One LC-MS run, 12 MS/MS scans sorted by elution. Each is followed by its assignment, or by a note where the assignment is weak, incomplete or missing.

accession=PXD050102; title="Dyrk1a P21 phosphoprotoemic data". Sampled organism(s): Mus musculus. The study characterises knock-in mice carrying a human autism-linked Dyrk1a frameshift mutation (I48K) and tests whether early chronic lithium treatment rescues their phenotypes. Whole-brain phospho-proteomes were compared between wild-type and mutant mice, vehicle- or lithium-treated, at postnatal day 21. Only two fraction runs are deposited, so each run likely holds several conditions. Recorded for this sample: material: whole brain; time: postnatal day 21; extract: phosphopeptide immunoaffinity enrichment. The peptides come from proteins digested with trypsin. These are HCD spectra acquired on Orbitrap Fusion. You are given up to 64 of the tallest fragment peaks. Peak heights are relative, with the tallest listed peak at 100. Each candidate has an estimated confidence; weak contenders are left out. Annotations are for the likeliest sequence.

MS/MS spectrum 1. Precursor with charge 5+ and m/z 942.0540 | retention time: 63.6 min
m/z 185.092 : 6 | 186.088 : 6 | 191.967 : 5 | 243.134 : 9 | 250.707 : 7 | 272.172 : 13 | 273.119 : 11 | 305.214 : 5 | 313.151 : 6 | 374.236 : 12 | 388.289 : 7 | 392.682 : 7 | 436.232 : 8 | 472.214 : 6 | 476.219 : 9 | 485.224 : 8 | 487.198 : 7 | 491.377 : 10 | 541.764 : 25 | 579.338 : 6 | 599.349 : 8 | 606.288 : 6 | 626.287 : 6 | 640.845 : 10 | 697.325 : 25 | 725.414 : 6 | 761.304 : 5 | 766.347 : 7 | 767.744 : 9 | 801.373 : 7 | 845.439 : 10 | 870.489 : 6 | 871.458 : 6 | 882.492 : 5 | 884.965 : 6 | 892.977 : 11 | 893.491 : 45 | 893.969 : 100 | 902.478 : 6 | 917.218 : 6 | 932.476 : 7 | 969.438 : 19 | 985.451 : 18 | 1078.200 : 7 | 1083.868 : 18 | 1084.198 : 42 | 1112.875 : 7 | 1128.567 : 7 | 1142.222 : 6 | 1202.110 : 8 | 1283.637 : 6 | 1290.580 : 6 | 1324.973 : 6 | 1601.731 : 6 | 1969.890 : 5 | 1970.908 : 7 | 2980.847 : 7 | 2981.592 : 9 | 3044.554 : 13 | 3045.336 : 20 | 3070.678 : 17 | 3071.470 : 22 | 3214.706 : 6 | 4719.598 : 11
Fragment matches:
- y28+++ isotope, 1084.198
- b4, 697.325
- b7, 969.438
- y28+++, 1083.868
- y19++, 985.451
- y2, 272.172
- internal SGQ, 273.119
- y7, 845.439
- b4-H3PO4, 599.349
- y29+++, 1112.875
- b5-H2O, 766.347
- y19 isotope, 1970.908
- y15++, 801.373
- internal EYK[+304.2071], 725.414
- b7-H3PO4, 871.458
- b3, 626.287
- y5, 579.338
- b1, 472.214
- y12, 1290.580
- internal PSQ, 313.151
- y15, 1601.731
- y19, 1969.890
- whole tag, 305.214
Proposed peptide: [+304.2071]-S[+79.9663]PGASGQLEASSPSQGSVEYK[+304.2071]PSPSPVDAGDSDHEGHIPR at M+1
Confidence: 85%
Mods: a TMTpro tag on the N-terminus, phosphorylation on S1 and a TMTpro tag on K21 | Bond coverage: 12 of 39 | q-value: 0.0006 | From protein: Kinase non-catalytic C-lobe domain-containing protein 1 (Kndc1, Q0KK55) | Protein's organism: Mus musculus | Measured neutral mass: 4705.234 Da (M+1 peak)

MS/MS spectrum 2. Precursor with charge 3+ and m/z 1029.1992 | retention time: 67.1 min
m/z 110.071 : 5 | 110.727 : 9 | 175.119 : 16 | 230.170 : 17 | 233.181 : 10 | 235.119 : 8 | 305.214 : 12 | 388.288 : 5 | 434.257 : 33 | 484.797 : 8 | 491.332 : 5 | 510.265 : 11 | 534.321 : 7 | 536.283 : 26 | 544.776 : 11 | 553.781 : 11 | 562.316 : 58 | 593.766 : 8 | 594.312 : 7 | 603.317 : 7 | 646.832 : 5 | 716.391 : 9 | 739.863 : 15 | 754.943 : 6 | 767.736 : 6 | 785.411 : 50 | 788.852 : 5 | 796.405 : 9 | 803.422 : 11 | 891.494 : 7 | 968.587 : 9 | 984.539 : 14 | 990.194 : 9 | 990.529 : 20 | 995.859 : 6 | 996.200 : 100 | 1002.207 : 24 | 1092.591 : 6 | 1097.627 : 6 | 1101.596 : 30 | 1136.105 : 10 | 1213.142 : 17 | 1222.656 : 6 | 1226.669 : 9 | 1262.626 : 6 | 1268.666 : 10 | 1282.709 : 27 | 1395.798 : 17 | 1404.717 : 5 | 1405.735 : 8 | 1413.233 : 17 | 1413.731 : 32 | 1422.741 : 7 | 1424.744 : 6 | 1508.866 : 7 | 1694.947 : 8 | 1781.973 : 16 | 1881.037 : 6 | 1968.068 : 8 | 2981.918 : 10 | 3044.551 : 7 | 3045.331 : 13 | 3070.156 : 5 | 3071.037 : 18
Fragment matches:
- precursor-H3PO4+++, 996.200
- b2, 562.316
- b5-H3PO4, 785.411
- b1, 434.257
- y17++, 1101.596
- y8, 1282.709
- y4, 536.283
- y9, 1395.798
- y20-H3PO4++, 1213.142
- y13, 1781.973
- y1, 175.119
- b12-H3PO4++, 739.863
- y15++, 984.539
- whole tag, 305.214
- b7-H3PO4++, 510.265
- b8-H3PO4++, 553.781
- y18-H3PO4++, 1136.105
- b13-H3PO4++, 796.405
- y5, 968.587
- b4, 716.391
- y15, 1968.068
- b8-H2O++, 593.766
- y5++, 484.797
- y12, 1694.947
- internal PH, 235.119
- a2, 534.321
- b9-H3PO4++, 603.317
- y10, 1508.866
- y13++, 891.494
- y6, 1097.627
- y10++, 754.943
- y14, 1881.037
- y17-H2O++, 1092.591
- b10-H3PO4++, 646.832
- b12++, 788.852
- H immonium, 110.071
Proposed peptide: [+304.2071]-EQPGS[+79.9663]PHSVSGEILGQEK[+304.2071]PTYR at M+1
Confidence: 99%
Mods: a TMTpro tag on the N-terminus, phosphorylation on S5 and a TMTpro tag on K18 | Bond coverage: 15 of 21 | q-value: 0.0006 | From protein: Protein piccolo (Pclo, Q9QYX7) | Protein's organism: Mus musculus | Measured neutral mass: 3084.576 Da (M+1 peak)

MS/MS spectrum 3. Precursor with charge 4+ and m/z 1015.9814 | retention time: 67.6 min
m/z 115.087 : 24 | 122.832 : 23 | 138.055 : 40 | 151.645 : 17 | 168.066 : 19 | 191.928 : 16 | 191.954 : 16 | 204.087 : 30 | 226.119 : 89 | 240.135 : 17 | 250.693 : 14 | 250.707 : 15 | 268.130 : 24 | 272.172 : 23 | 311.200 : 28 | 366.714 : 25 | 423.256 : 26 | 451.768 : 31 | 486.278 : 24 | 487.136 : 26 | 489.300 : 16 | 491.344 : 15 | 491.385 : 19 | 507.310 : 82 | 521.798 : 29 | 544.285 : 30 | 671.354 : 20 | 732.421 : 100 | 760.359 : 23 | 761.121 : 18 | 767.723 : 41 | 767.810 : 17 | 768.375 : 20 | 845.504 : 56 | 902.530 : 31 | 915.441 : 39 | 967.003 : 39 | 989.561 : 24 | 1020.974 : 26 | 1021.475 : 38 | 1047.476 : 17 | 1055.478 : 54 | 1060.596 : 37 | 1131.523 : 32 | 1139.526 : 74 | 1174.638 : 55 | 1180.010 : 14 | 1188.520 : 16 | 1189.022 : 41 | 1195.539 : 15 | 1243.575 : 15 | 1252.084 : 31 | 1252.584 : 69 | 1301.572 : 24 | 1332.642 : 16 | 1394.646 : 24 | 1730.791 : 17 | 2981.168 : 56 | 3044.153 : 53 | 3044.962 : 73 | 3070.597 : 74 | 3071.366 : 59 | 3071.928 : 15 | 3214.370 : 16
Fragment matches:
- b4, 732.421
- internal PQ, 226.119
- b2, 507.310
- y22-H3PO4++, 1139.526
- y24-H3PO4++ isotope, 1252.584
- y29, 3071.366
- b5, 845.504
- b9, 1174.638
- y20-H3PO4++, 1055.478
- y22++ isotope, 1189.022
- y8, 915.441
- y19++ isotope, 1021.475
- b8, 1060.596
- y10, 1131.523
- b6, 902.530
- y24-H3PO4++, 1252.084
- y5, 544.285
- y19++, 1020.974
- b7, 989.561
- y27-H3PO4++, 1394.646
- y2, 272.172
- y7, 768.375
- y22++, 1188.520
- b2-H2O, 489.300
- y22-NH3++, 1180.010
Proposed peptide: [+304.2071]-TTPQLGSANPSTPQPAS[+79.9663]PDVSSSHSLSEFSHGQSPR at M+1
Confidence: 70%
Alternative assignments: [+304.2071]-TTPQLGSANPSTPQ[+0.9840]PAS[+79.9663]PDVSSSHSLSEFSHGQSPR [10%]
A deamidated peptide is hard to tell from a heavier isotope of the unmodified one.
From protein: KAT8 regulatory NSL complex subunit 1 (Kansl1, Q80TG1) | Protein's organism: Mus musculus | Measured neutral mass: 4059.896 Da (M+1 peak)

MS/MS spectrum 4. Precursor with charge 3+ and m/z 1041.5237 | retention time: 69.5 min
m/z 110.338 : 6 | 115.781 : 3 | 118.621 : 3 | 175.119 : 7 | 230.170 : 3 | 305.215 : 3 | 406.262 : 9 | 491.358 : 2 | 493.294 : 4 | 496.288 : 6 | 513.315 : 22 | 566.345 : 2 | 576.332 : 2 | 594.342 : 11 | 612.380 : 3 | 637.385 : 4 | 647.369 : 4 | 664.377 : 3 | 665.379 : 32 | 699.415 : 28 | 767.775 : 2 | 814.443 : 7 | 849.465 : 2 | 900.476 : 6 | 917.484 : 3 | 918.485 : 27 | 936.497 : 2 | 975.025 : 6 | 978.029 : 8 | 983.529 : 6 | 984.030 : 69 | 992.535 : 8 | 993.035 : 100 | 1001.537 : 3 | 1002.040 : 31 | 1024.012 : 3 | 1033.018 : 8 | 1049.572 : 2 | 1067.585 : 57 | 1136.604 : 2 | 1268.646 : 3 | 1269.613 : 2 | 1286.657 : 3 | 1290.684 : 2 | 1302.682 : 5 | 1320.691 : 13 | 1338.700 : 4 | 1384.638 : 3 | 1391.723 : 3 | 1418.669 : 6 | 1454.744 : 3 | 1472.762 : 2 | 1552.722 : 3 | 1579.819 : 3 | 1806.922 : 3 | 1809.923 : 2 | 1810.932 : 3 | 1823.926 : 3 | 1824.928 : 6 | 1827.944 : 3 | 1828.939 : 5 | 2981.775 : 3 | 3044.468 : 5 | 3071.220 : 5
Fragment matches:
- b17++, 993.035
- b17-H2O++, 984.030
- b4, 665.379
- b7-H2O, 918.485
- b3, 594.342
- b1, 406.262
- b2, 493.294
- b4-H2O, 647.369
- a4, 637.385
- b11-H2O, 1286.657
- whole tag, 305.215
- b3-H2O, 576.332
- b6, 849.465
- b13-H2O, 1472.762
- b7, 936.497
- a3, 566.345
Proposed peptide: [+304.2071]-TSTAPSSPGVDSVPLQRTGSQHGPQNAAA
Confidence: 90%
Mods: a TMTpro tag on the N-terminus | Bond coverage: 7 of 28 | From protein: Catenin delta-2 (Ctnnd2, O35927) | Protein's organism: Mus musculus | Measured neutral mass: 3121.549 Da

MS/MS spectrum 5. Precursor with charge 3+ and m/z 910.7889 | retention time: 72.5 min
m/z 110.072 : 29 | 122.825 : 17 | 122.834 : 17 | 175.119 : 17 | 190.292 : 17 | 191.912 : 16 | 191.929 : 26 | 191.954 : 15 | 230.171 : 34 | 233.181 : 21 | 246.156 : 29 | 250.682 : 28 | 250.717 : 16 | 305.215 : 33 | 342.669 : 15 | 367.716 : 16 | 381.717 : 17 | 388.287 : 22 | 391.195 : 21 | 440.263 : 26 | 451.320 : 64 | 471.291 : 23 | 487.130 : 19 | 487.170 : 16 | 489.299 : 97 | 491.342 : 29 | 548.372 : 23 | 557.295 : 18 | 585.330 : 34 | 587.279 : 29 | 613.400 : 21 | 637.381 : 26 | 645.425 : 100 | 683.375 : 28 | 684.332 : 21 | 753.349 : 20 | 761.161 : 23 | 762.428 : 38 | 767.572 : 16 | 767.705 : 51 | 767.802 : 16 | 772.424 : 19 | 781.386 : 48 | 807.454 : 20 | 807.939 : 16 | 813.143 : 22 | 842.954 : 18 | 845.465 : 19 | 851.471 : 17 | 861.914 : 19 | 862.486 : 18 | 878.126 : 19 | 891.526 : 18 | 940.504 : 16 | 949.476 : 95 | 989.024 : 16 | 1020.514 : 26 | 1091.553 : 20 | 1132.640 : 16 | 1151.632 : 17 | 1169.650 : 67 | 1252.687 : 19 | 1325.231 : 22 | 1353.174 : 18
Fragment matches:
- y3, 645.425
- b2-H3PO4, 489.299
- y9, 1169.650
- y1, 451.320
- y9++, 585.330
- whole tag, 305.215
- b2, 587.279
- y2, 548.372
- b3, 684.332
- b4-H3PO4, 753.349
- precursor-H3PO4+++, 878.126
- y10-H3PO4, 1252.687
- y12-H3PO4++, 891.526
- y9-H2O, 1151.632
- y12++, 940.504
Proposed peptide: [+304.2071]-TT[+79.9663]PS[+79.9663]PK[+304.2071]T[+79.9663]PPGSGEPPK[+304.2071]
Confidence: 80%
Alternative assignments: [+304.2071]-T[+79.9663]TPS[+79.9663]PK[+304.2071]T[+79.9663]PPGSGEPPK[+304.2071] [15%]
Positional isomers that this scan does not fully resolve.
From protein: Microtubule-associated protein tau (Mapt, P10637) | Protein's organism: Mus musculus | Measured neutral mass: 2729.345 Da

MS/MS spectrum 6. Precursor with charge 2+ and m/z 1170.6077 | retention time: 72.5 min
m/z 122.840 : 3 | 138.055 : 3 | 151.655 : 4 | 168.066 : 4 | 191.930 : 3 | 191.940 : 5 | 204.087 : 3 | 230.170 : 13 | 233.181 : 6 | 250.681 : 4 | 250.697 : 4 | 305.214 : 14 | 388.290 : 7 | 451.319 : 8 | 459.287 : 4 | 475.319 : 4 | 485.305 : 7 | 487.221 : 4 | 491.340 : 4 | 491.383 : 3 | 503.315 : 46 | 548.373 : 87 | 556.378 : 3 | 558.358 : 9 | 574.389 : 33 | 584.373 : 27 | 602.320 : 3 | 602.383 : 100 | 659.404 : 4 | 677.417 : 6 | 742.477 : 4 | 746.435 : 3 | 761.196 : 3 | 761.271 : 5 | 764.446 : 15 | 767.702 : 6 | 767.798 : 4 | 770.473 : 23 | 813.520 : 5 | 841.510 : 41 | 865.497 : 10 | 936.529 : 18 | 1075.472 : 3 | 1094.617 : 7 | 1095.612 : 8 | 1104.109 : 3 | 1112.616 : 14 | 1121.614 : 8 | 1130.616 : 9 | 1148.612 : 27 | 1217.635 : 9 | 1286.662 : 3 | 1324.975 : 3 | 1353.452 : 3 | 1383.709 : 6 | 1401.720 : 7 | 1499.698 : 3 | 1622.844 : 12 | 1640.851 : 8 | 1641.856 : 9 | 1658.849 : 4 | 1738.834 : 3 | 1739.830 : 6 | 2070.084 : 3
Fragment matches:
- b3, 602.383
- y2, 548.373
- b2, 503.315
- b6, 841.510
- a3, 574.389
- b3-H2O, 584.373
- y8, 1148.612
- b5, 770.473
- y6, 936.529
- y4, 764.446
- whole tag, 305.214
- y5, 865.497
- y9-H3PO4, 1217.635
- y14-H3PO4 isotope, 1641.856
- b9-H3PO4 isotope, 1095.612
- precursor-H3PO4++, 1121.614
- y14-H3PO4, 1640.851
- y1, 451.319
- b9-H3PO4, 1094.617
- y11-H3PO4, 1401.720
- b2-H2O, 485.305
- y3, 677.417
- y14 isotope, 1739.830
- a6, 813.520
- y3-H2O, 659.404
- a5, 742.477
- a2, 475.319
- y4-H2O, 746.435
- y11, 1499.698
- y14, 1738.834
Proposed peptide: [+304.2071]-PTVPAAPSS[+79.9663]PDATSEPK[+304.2071]
Confidence: 95%
Mods: a TMTpro tag on the N-terminus, phosphorylation on S9 and a TMTpro tag on K17 | Bond coverage: 11 of 16 | From protein: Cell cycle exit and neuronal differentiation protein 1 (Cend1, Q9JKC6) | Protein's organism: Mus musculus | Measured neutral mass: 2339.201 Da

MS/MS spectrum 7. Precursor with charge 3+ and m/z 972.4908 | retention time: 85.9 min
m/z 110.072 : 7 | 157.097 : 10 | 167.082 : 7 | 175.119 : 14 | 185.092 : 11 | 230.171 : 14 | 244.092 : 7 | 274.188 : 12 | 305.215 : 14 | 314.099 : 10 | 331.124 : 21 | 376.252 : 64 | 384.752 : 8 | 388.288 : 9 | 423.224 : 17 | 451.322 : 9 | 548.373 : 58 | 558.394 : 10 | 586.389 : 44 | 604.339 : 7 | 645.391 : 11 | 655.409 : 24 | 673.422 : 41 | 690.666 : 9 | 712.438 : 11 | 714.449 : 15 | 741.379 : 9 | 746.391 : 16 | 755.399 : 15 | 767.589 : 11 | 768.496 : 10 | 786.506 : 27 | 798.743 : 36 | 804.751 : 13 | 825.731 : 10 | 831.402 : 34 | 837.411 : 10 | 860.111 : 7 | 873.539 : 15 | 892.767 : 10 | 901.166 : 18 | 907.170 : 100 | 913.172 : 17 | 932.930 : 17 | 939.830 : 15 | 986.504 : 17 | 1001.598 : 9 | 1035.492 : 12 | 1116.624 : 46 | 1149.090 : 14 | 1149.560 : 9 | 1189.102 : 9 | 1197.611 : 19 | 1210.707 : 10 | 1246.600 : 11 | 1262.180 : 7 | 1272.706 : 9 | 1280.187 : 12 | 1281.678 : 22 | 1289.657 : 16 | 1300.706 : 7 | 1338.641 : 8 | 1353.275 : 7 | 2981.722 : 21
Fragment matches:
- b1, 376.252
- b8, 1116.624
- b3, 586.389
- b4, 673.422
- b5, 786.506
- b4-H2O, 655.409
- internal SQD, 331.124
- internal PPLN[+0.9840], 423.224
- b6, 873.539
- whole tag, 305.215
- y1, 175.119
- a3, 558.394
- b5-H2O, 768.496
- b7, 1001.598
- a10, 1272.706
- b10, 1300.706
Proposed peptide: [+304.2071]-APISLSQDPSPPLN[+0.9840]GSTTSC[+57.0215]GPDRR
Confidence: 45%
Alternative assignments: [+304.2071]-APISLSQDPSPPLNGSTTSC[+57.0215]GPDRR at M+1 [45%]
A deamidated peptide is hard to tell from a heavier isotope of the unmodified one.
From protein: Microtubule-associated protein 1A (Map1a, Q9QYR6) | Protein's organism: Mus musculus | Measured neutral mass: 2914.451 Da

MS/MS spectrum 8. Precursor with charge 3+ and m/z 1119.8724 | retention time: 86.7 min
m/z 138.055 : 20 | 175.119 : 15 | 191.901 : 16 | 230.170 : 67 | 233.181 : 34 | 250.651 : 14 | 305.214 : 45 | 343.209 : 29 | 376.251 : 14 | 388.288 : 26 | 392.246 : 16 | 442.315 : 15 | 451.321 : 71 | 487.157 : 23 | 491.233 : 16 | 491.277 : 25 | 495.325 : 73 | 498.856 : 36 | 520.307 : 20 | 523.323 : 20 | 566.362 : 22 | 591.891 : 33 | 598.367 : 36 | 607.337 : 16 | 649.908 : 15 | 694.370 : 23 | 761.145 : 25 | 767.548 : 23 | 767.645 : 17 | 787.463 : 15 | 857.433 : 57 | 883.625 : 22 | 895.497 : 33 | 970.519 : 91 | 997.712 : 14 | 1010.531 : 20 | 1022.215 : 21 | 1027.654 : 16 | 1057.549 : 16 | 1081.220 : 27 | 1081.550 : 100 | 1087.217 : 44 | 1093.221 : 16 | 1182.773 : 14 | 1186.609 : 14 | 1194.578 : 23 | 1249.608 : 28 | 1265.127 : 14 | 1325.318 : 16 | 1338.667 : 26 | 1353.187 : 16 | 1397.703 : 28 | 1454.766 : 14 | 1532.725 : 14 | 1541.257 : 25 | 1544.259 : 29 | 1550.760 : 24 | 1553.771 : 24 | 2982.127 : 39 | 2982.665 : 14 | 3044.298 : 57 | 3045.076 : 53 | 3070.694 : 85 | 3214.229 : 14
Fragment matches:
- b6, 970.519
- y1, 451.321
- b5, 857.433
- whole tag, 305.214
- precursor-H3PO4+++, 1087.217
- y3++, 498.856
- y10++, 895.497
- y5++, 591.891
- b4, 694.370
- y2, 883.625
- b2, 520.307
- b1, 392.246
- b3, 607.337
- b7, 1057.549
- y2++, 442.315
- y8++, 787.463
- y5, 1182.773
Proposed peptide: [+304.2071]-SQSSYISS[+79.9663]DNDSEFEDADIK[+304.2071]K[+304.2071]
Confidence: 85%
Alternative assignments: [+304.2071]-SQSSYISSDNDS[+79.9663]EFEDADIK[+304.2071]K[+304.2071] [10%]
Positional isomers that this scan does not fully resolve.
Mods: a TMTpro tag on the N-terminus, phosphorylation on S8, a TMTpro tag on K20 and a TMTpro tag on K21 | Bond coverage: 13 of 20 | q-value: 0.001 | From protein: Serine/threonine-protein kinase WNK2 (Wnk2, Q3UH66) | Protein's organism: Mus musculus | Measured neutral mass: 3356.595 Da

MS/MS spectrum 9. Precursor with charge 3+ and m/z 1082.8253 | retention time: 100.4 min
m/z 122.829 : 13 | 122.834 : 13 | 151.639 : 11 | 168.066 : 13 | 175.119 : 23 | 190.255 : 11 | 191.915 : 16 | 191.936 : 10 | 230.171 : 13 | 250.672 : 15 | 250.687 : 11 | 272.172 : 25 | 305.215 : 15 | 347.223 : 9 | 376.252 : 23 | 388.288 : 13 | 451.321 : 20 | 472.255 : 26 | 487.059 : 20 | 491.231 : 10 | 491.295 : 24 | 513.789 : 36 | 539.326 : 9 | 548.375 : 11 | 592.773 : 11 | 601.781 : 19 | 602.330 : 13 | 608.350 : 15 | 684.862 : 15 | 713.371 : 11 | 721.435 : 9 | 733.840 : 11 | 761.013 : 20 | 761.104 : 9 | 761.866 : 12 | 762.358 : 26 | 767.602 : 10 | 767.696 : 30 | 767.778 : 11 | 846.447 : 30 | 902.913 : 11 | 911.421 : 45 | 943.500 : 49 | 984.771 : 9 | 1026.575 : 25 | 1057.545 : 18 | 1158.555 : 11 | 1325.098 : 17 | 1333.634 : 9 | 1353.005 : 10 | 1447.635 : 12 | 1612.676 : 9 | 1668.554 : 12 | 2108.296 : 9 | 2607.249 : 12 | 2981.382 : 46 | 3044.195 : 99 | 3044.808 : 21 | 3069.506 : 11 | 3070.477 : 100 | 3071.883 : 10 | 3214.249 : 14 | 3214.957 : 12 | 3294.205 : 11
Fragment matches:
- y8, 943.500
- y7, 846.447
- y8++, 472.255
- b12++, 762.358
- y2, 272.172
- y1, 175.119
- y9, 1057.545
- b3-H3PO4, 608.350
- b11-H3PO4++, 684.862
- whole tag, 305.215
- y5, 602.330
- y12, 1447.635
- b12-H3PO4++, 713.371
- b11++, 733.840
- b4-H3PO4, 721.435
- b10-H2O, 1333.634
- b2, 539.326
Proposed peptide: [+304.2071]-PHS[+79.9663]IGSTSSIDGLYDC[+57.0215]DNPPFTTQPR
Confidence: 55%
Alternative assignments: [+304.2071]-PHSIGS[+79.9663]TSSIDGLYDC[+57.0215]DNPPFTTQPR [15%]; [+304.2071]-PHSIGSTS[+79.9663]SIDGLYDC[+57.0215]DNPPFTTQPR [10%]; [+304.2071]-PHSIGSTSS[+79.9663]IDGLYDC[+57.0215]DNPPFTTQPR [5%]
Positional isomers that this scan does not fully resolve.
From protein: Glutamate receptor ionotropic, NMDA 2B (Grin2b, Q01097) | Protein's organism: Mus musculus | Measured neutral mass: 3245.454 Da

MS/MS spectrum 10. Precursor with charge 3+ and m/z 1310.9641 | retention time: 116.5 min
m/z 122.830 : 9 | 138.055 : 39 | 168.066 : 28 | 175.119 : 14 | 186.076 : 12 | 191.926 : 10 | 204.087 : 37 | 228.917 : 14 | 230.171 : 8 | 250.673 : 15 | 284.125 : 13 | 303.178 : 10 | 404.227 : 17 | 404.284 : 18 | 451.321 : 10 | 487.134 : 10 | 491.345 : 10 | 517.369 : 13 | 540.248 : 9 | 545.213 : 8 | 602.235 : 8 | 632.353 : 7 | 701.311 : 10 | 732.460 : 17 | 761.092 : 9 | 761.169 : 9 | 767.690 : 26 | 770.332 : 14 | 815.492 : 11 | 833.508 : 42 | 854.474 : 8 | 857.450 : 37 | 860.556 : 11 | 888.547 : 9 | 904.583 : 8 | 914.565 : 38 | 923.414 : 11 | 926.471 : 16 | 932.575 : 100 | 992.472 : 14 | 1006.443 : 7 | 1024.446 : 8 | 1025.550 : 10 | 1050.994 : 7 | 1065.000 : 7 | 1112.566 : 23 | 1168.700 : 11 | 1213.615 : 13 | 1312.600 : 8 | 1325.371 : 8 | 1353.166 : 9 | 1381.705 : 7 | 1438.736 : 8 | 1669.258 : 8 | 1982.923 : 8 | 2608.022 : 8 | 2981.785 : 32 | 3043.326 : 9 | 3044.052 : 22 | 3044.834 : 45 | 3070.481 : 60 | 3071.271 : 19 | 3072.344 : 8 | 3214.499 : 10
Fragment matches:
- b6, 932.575
- b5, 833.508
- b6-H2O, 914.565
- y7, 857.450
- y10-H3PO4, 1112.566
- b1, 404.284
- b4, 732.460
- y3, 404.227
- y8-H3PO4, 926.471
- y1, 175.119
- internal PAD, 284.125
- y11-H3PO4, 1213.615
- b2, 517.369
- b5-H2O, 815.492
- y9-H3PO4, 1025.550
- y2, 303.178
- a6, 904.583
- y14-H3PO4, 1438.736
- y19-H3PO4, 1982.923
- y8, 1024.446
- y8-H2O, 1006.443
- y13-H3PO4, 1381.705
Proposed peptide: [+304.2071]-VLSQTVPSSGTNGVSMPADC[+57.0215]TGPATSVS[+79.9663]PENLTQR at M+1
Confidence: 55%
Alternative assignments: [+304.2071]-VLSQTVPSSGTN[+0.9840]GVSMPADC[+57.0215]TGPATSVS[+79.9663]PENLTQR [35%]
A deamidated peptide is hard to tell from a heavier isotope of the unmodified one.
From protein: Ran-binding protein 3 (Ranbp3, Q9CT10) | Protein's organism: Mus musculus | Measured neutral mass: 3929.870 Da (M+1 peak)

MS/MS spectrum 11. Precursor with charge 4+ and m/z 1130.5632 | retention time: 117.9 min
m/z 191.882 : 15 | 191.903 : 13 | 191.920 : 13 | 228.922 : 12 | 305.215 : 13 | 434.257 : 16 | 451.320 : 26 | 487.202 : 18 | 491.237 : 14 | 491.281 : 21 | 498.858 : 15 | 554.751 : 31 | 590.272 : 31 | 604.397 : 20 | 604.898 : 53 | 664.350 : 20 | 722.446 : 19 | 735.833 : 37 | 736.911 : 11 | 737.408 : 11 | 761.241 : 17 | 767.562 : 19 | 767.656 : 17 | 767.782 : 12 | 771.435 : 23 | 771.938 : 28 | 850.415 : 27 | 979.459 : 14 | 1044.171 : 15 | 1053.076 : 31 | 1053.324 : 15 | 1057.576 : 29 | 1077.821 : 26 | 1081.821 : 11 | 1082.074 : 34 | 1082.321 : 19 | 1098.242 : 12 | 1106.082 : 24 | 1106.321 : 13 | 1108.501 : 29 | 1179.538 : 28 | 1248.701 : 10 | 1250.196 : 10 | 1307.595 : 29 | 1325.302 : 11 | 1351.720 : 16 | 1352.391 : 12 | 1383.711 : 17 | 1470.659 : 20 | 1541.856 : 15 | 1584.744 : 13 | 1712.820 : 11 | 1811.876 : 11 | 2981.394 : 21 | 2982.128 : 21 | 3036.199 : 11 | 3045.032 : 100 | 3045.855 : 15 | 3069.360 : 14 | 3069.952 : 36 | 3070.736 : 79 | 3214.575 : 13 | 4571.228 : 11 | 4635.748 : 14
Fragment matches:
- y5++, 604.898
- y8-H3PO4++ isotope, 771.938
- b5, 850.415
- y1, 451.320
- y8-H3PO4++, 771.435
- b3, 664.350
- b1, 434.257
- y8-H3PO4, 1541.856
- y3++, 498.858
- b6, 979.459
- whole tag, 305.215
Proposed peptide: [+304.2071]-ETEGEEQAQYLQVTS[+79.9663]C[+57.0215]PK[+304.2071]IPS[+79.9663]S[+79.9663]PDLK[+304.2071]K[+304.2071]
Confidence: 45%
Alternative assignments: [+304.2071]-ETEGEEQAQYLQVT[+79.9663]SC[+57.0215]PK[+304.2071]IPS[+79.9663]S[+79.9663]PDLK[+304.2071]K[+304.2071] [25%]; [+304.2071]-ETEGEEQAQY[+79.9663]LQVTSC[+57.0215]PK[+304.2071]IPS[+79.9663]S[+79.9663]PDLK[+304.2071]K[+304.2071] [15%]
Positional isomers that this scan does not fully resolve.
From protein: Potassium voltage-gated channel subfamily A member 2 (Kcna2, P63141) | Protein's organism: Mus musculus | Measured neutral mass: 4518.224 Da

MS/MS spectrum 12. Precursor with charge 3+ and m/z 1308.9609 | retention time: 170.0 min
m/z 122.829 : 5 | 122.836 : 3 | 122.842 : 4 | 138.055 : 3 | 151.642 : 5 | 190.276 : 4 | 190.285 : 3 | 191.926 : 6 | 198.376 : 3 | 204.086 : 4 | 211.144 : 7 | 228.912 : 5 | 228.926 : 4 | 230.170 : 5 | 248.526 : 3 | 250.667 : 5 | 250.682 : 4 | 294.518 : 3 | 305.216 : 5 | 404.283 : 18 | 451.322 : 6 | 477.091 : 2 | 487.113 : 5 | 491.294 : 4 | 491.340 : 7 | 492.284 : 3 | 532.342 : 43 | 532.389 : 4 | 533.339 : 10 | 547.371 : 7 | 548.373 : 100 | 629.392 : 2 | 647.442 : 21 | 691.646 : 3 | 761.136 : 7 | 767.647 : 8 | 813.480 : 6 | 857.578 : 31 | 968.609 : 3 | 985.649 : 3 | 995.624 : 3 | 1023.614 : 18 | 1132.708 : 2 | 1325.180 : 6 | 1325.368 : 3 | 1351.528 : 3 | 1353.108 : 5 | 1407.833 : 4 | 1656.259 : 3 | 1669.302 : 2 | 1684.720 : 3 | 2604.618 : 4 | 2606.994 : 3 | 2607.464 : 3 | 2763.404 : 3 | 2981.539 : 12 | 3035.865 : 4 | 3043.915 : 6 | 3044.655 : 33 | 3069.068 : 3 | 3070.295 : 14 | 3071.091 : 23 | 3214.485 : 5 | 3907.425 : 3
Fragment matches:
- y2, 548.373
- b2, 532.342
- y5, 857.578
- y3, 647.442
- b7, 1023.614
- b1, 404.283
- internal PL, 211.144
- b5, 813.480
- y1, 451.322
- whole tag, 305.216
- internal PPSPL, 492.284
- y6-NH3, 968.609
- a7, 995.624
- b3, 629.392
- y7, 1132.708
Proposed peptide: [+304.2071]-VQPPSPLPSSIDS[+79.9663]NS[+79.9663]S[+79.9663]PEEATQFQPIVPK[+304.2071]
Confidence: 20%
Alternative assignments: [+304.2071]-VQPPSPLPSSIDS[+79.9663]NSS[+79.9663]PEEAT[+79.9663]QFQPIVPK[+304.2071] [10%]; [+304.2071]-VQPPSPLPSSIDSNS[+79.9663]S[+79.9663]PEEAT[+79.9663]QFQPIVPK[+304.2071] [10%]; [+304.2071]-VQPPSPLPS[+79.9663]S[+79.9663]IDSNSS[+79.9663]PEEATQFQPIVPK[+304.2071] [5%]
Positional isomers that this scan does not fully resolve.
Measured neutral mass: 3923.861 Da